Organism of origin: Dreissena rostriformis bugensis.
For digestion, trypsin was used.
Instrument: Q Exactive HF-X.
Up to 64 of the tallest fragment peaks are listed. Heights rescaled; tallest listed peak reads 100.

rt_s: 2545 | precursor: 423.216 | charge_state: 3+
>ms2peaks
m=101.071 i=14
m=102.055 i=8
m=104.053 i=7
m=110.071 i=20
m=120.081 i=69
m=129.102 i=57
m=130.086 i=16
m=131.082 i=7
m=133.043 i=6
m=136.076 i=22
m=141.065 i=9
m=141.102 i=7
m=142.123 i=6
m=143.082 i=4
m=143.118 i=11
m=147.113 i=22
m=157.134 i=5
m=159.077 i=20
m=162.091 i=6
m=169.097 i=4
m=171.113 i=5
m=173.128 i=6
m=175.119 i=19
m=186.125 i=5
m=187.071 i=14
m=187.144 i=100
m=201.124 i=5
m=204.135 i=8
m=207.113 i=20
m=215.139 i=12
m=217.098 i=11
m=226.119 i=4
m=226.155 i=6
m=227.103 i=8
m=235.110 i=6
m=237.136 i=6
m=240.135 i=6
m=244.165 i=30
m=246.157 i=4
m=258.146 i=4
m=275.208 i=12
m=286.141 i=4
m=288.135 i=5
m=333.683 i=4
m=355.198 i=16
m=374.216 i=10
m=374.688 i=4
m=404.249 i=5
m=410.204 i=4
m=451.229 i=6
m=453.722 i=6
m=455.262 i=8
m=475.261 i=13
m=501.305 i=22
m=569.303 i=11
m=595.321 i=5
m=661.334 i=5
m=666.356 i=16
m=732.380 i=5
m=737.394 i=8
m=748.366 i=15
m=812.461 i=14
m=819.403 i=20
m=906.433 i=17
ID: TIFSASC(cam)PEKK - secure
Mods: carbamidomethylation on C7; Theoretical neutral mass: 1266.6278 Da
Assignments: 102.055 -> immonium E; 120.081 -> immonium F; 129.102 -> y1-H2O; 130.086 -> y1-NH3; 133.043 -> immonium C(cam); 147.113 -> y1; 187.144 -> a2; 215.139 -> b2; 275.208 -> y2; 355.198 -> internal PEK; 374.688 -> y6^2; 404.249 -> y3; 410.204 -> y7^2; 453.722 -> y8^2; 501.305 -> y4; 661.334 -> y5; 748.366 -> y6; 819.403 -> y7; 906.433 -> y8